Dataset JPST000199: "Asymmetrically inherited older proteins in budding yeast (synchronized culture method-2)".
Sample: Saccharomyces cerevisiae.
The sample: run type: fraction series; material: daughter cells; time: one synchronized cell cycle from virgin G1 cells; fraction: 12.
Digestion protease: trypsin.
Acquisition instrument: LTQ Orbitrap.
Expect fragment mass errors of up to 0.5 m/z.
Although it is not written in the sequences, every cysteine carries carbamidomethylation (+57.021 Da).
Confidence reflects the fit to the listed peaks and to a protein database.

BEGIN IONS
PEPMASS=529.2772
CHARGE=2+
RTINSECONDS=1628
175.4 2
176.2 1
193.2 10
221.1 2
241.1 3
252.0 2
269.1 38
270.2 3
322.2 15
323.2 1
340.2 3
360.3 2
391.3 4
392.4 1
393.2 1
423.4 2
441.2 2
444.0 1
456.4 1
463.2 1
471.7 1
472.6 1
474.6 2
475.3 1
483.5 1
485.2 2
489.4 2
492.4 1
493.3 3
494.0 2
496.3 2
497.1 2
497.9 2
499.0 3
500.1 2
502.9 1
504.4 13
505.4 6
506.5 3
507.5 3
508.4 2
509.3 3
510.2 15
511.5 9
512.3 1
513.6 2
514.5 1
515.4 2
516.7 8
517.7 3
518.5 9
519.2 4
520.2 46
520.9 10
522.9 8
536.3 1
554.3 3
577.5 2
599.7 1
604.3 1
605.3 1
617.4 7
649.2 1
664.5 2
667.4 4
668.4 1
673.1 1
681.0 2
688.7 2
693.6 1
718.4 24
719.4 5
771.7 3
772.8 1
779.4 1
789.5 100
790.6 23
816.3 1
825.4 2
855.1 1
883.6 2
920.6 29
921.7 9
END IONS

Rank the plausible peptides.
HMATIISER
Certainty: 99%

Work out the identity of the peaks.
241.1 = a2+, 269.1 = b2+, 322.2 = b3-H2O+, 340.2 = b3+, 391.3 = y3+, 392.4 = y3+ 13C, 423.4 = b4-H2O+, 441.2 = b4+, 504.4 = y4+, 520.2 = precursor-H2O++, 554.3 = b5+, 617.4 = y5+, 667.4 = b6+, 668.4 = b6+ 13C, 718.4 = y6+, 719.4 = y6+ 13C, 789.5 = y7+, 790.6 = y7+ 13C, 920.6 = y8+, 921.7 = y8+ 13C

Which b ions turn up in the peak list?
b2, b3, b4, b5 and b6.

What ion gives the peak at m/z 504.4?
The peak at m/z 504.4 is the ion y4+, which here means the last 4 residues (ISER), charge 1+.